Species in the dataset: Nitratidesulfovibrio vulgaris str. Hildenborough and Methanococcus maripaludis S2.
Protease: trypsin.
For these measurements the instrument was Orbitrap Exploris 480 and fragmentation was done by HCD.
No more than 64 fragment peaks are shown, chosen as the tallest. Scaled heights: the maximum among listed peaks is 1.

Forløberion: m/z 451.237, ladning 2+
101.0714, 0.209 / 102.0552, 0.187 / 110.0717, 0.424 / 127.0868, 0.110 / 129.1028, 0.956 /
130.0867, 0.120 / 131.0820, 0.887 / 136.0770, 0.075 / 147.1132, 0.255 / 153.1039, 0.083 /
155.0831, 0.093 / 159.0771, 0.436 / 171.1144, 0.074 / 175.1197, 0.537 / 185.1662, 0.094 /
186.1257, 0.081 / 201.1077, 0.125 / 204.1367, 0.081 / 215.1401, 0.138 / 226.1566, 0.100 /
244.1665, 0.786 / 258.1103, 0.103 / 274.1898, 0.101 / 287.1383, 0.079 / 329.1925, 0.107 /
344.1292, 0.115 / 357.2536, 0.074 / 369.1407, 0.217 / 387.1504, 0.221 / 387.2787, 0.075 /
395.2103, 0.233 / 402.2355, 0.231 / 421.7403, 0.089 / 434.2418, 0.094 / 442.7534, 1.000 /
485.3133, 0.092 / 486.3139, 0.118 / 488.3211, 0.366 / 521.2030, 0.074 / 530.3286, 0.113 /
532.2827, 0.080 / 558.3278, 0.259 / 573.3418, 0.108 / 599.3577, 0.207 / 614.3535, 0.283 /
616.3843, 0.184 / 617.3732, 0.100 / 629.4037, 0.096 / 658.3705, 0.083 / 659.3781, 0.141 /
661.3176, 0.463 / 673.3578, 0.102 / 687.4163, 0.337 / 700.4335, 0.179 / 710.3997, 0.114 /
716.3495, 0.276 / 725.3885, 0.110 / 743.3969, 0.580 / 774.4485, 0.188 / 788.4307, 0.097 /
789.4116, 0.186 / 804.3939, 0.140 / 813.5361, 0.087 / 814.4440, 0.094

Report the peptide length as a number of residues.
It contains 8 residues.

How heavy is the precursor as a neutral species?
With 1.00728 as the proton mass, (m/z − 1.00728) × 2 = 900.459 Da.

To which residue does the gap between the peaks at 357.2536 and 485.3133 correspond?
The gap amounts to 128.0597; the matching residue is glutamine (Q) at residue mass 128.0586.

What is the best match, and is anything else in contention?
SAEEQIPK
Estimated confidence: 99%

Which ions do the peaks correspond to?
129.1028,y1-H2O
131.0820,a2
244.1665,y2
743.3969,y6
159.0771,b2
614.3535,y5
147.1132,y1
387.1504,internal EEQ
369.1407,internal EEQ-H2O
101.0714,Imm-Q
102.0552,Imm-E
130.0867,y1-NH3
725.3885,y6-H2O
226.1566,y2-H2O
485.3133,y4
357.2536,y3
Likely co-fragmented peptide: QSAQTLVR (2+, m/z 451.76): y1 175.1197, y2 274.1898, b3 287.1383, y4 488.3211, y5 616.3843, y6 687.4163, y7 774.4485